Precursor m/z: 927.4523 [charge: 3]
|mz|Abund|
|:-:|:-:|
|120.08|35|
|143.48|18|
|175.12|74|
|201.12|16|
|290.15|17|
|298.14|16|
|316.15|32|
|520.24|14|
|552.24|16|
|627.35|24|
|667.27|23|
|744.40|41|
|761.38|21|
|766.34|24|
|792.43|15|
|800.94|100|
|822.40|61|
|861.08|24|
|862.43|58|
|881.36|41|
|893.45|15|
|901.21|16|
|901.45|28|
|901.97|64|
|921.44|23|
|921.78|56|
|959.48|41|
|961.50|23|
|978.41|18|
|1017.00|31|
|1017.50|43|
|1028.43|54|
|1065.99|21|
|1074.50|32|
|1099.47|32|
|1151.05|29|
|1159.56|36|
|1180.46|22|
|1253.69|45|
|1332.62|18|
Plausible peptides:
1) LSDFGLDDDSDLPEFNRFPPATRR (high)
Modified residues: none | Molecular formula: C122H182N34O41 | Theoretical neutral mass: 2779.3202 Da | Share of listed intensity explained: 63% | Bonds covered: 11 of 23 | Species: Caenorhabditis elegans | Order not shown by the fragments: L1-S2, S10-D11, P13-R23
What each peak is: y1 175.12; y12 2+ 744.40; y13 2+ 800.94; y15 2+ 901.97; y16 2+ 959.48; y17 2+ 1017.00; y18 2+ 1074.50; y20 2+ 1159.56; y21 3+ 822.40; b2 201.12; b3 316.15; b5 520.24; b9 978.41; b11 1180.46; y13-NH3 2+ 792.43; y15-NH3 2+ 893.45; y18-NH3 2+ 1065.99; y20-NH3 2+ 1151.05; b3-H2O 298.14; precursor-H2O 3+ 921.44; precursor-NH3 3+ 921.78; imm. F 120.08; y17 2+ isotope 1017.50

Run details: Sample from Caenorhabditis elegans. The sample: treatment: BS3 cross-linking; dose: 0.5 mM BS3; extract: in-gel trypsin digest of cross-linked bands. Digestion was done with trypsin. The instrument was Orbitrap Ascend.